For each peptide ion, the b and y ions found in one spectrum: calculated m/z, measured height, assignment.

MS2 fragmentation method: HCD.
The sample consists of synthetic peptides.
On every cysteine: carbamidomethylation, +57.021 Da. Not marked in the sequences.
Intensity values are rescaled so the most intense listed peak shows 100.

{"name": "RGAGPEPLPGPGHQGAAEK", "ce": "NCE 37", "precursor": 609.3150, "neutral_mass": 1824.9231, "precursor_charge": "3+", "data": [
  {"productMz": 147.113, "h": 6, "label": "y1"},
  {"productMz": 220.124, "h": 3, "label": "b5²⁺"},
  {"productMz": 276.155, "h": 2, "label": "y2"},
  {"productMz": 284.646, "h": 7, "label": "b6²⁺"},
  {"productMz": 333.172, "h": 4, "label": "b7²⁺"},
  {"productMz": 342.188, "h": 16, "label": "b4"},
  {"productMz": 347.193, "h": 3, "label": "y3"},
  {"productMz": 370.688, "h": 3, "label": "y7²⁺"},
  {"productMz": 399.199, "h": 2, "label": "y8²⁺"},
  {"productMz": 439.241, "h": 2, "label": "b5"},
  {"productMz": 447.725, "h": 11, "label": "y9²⁺"},
  {"productMz": 475.251, "h": 4, "label": "y5"},
  {"productMz": 476.236, "h": 7, "label": "y10²⁺"},
  {"productMz": 524.762, "h": 16, "label": "y11²⁺"},
  {"productMz": 568.284, "h": 100, "label": "b6"},
  {"productMz": 603.310, "h": 7, "label": "y6"},
  {"productMz": 612.318, "h": 1, "label": "b13²⁺"},
  {"productMz": 665.337, "h": 5, "label": "b7"},
  {"productMz": 740.369, "h": 7, "label": "y7"},
  {"productMz": 740.376, "h": 7, "label": "b16²⁺"},
  {"productMz": 778.421, "h": 21, "label": "b8"},
  {"productMz": 797.390, "h": 5, "label": "y8"},
  {"productMz": 840.416, "h": 1, "label": "b18²⁺"},
  {"productMz": 894.443, "h": 12, "label": "y9"},
  {"productMz": 932.495, "h": 5, "label": "b10"},
  {"productMz": 951.464, "h": 11, "label": "y10"},
  {"productMz": 1048.517, "h": 30, "label": "y11"},
  {"productMz": 1086.569, "h": 2, "label": "b12"},
  {"productMz": 1161.601, "h": 1, "label": "y12"}
]}

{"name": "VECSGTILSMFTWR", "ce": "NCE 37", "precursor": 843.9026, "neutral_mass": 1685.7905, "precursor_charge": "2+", "data": [
  {"productMz": 175.119, "h": 39, "label": "y1"},
  {"productMz": 229.118, "h": 28, "label": "b2"},
  {"productMz": 361.198, "h": 13, "label": "y2"},
  {"productMz": 389.149, "h": 8, "label": "b3"},
  {"productMz": 462.246, "h": 16, "label": "y3"},
  {"productMz": 609.314, "h": 18, "label": "y4"},
  {"productMz": 740.355, "h": 24, "label": "y5"},
  {"productMz": 827.387, "h": 84, "label": "y6"},
  {"productMz": 940.471, "h": 100, "label": "y7"},
  {"productMz": 1053.555, "h": 48, "label": "y8"},
  {"productMz": 1154.603, "h": 22, "label": "y9"},
  {"productMz": 1211.624, "h": 41, "label": "y10"},
  {"productMz": 1298.656, "h": 37, "label": "y11"},
  {"productMz": 1458.687, "h": 14, "label": "y12"}
]}

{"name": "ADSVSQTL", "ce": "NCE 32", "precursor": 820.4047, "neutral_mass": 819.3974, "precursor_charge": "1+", "data": [
  {"productMz": 132.102, "h": 20, "label": "y1"},
  {"productMz": 187.071, "h": 26, "label": "b2"},
  {"productMz": 233.150, "h": 43, "label": "y2"},
  {"productMz": 274.103, "h": 100, "label": "b3"},
  {"productMz": 361.208, "h": 11, "label": "y3"},
  {"productMz": 373.172, "h": 21, "label": "b4"},
  {"productMz": 448.240, "h": 6, "label": "y4"},
  {"productMz": 460.204, "h": 18, "label": "b5"},
  {"productMz": 588.262, "h": 7, "label": "b6"},
  {"productMz": 689.310, "h": 9, "label": "b7"}
]}

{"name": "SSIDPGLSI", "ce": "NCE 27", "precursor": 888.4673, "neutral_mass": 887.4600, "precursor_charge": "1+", "data": [
  {"productMz": 175.071, "h": 2, "label": "b2"},
  {"productMz": 219.134, "h": 2, "label": "y2"},
  {"productMz": 288.155, "h": 1, "label": "b3"},
  {"productMz": 332.218, "h": 1, "label": "y3"},
  {"productMz": 389.239, "h": 1, "label": "y4"},
  {"productMz": 403.182, "h": 7, "label": "b4"},
  {"productMz": 486.292, "h": 100, "label": "y5"},
  {"productMz": 500.235, "h": 2, "label": "b5"},
  {"productMz": 557.257, "h": 9, "label": "b6"},
  {"productMz": 601.319, "h": 12, "label": "y6"},
  {"productMz": 670.341, "h": 43, "label": "b7"},
  {"productMz": 714.403, "h": 1, "label": "y7"},
  {"productMz": 757.373, "h": 15, "label": "b8"}
]}

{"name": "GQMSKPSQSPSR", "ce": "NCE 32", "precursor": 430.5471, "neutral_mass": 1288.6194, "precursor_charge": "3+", "data": [
  {"productMz": 175.119, "h": 4, "label": "y1"},
  {"productMz": 180.106, "h": 3, "label": "y3²⁺"},
  {"productMz": 186.087, "h": 28, "label": "b2"},
  {"productMz": 359.204, "h": 22, "label": "y3"},
  {"productMz": 379.693, "h": 14, "label": "y7²⁺"},
  {"productMz": 443.741, "h": 9, "label": "y8²⁺"},
  {"productMz": 446.236, "h": 19, "label": "y4"},
  {"productMz": 487.257, "h": 4, "label": "y9²⁺"},
  {"productMz": 552.777, "h": 9, "label": "y10²⁺"},
  {"productMz": 574.294, "h": 3, "label": "y5"},
  {"productMz": 661.326, "h": 16, "label": "y6"},
  {"productMz": 758.379, "h": 100, "label": "y7"},
  {"productMz": 973.506, "h": 3, "label": "y9"}
]}

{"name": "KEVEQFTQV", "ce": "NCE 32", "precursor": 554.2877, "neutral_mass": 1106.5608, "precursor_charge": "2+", "data": [
  {"productMz": 118.086, "h": 44, "label": "y1"},
  {"productMz": 243.632, "h": 1, "label": "b4²⁺"},
  {"productMz": 246.145, "h": 39, "label": "y2"},
  {"productMz": 258.145, "h": 14, "label": "b2"},
  {"productMz": 307.661, "h": 12, "label": "b5²⁺"},
  {"productMz": 347.193, "h": 14, "label": "y3"},
  {"productMz": 357.213, "h": 38, "label": "b3"},
  {"productMz": 381.195, "h": 3, "label": "b6²⁺"},
  {"productMz": 431.719, "h": 28, "label": "b7²⁺"},
  {"productMz": 486.256, "h": 38, "label": "b4"},
  {"productMz": 494.261, "h": 3, "label": "y4"},
  {"productMz": 495.748, "h": 1, "label": "b8²⁺"},
  {"productMz": 614.314, "h": 100, "label": "b5"},
  {"productMz": 622.320, "h": 2, "label": "y5"},
  {"productMz": 761.383, "h": 71, "label": "b6"},
  {"productMz": 862.430, "h": 34, "label": "b7"},
  {"productMz": 990.489, "h": 19, "label": "b8"}
]}

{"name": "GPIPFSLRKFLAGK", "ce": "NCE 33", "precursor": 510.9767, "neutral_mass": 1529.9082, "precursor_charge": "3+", "data": [
  {"productMz": 147.113, "h": 2, "label": "y1"},
  {"productMz": 155.081, "h": 46, "label": "b2"},
  {"productMz": 204.134, "h": 6, "label": "y2"},
  {"productMz": 268.166, "h": 5, "label": "b3"},
  {"productMz": 275.171, "h": 5, "label": "y3"},
  {"productMz": 365.218, "h": 1, "label": "b4"},
  {"productMz": 388.255, "h": 2, "label": "y4"},
  {"productMz": 466.806, "h": 1, "label": "y8²⁺"},
  {"productMz": 510.322, "h": 2, "label": "y9²⁺"},
  {"productMz": 535.324, "h": 1, "label": "y5"},
  {"productMz": 583.856, "h": 6, "label": "y10²⁺"},
  {"productMz": 632.382, "h": 100, "label": "y11²⁺"},
  {"productMz": 663.419, "h": 1, "label": "y6"},
  {"productMz": 688.924, "h": 8, "label": "y12²⁺"},
  {"productMz": 712.403, "h": 1, "label": "b7"},
  {"productMz": 737.451, "h": 1, "label": "y13²⁺"},
  {"productMz": 819.520, "h": 1, "label": "y7"},
  {"productMz": 932.604, "h": 1, "label": "y8"},
  {"productMz": 1019.636, "h": 2, "label": "y9"},
  {"productMz": 1166.704, "h": 1, "label": "y10"},
  {"productMz": 1263.757, "h": 1, "label": "y11"}
]}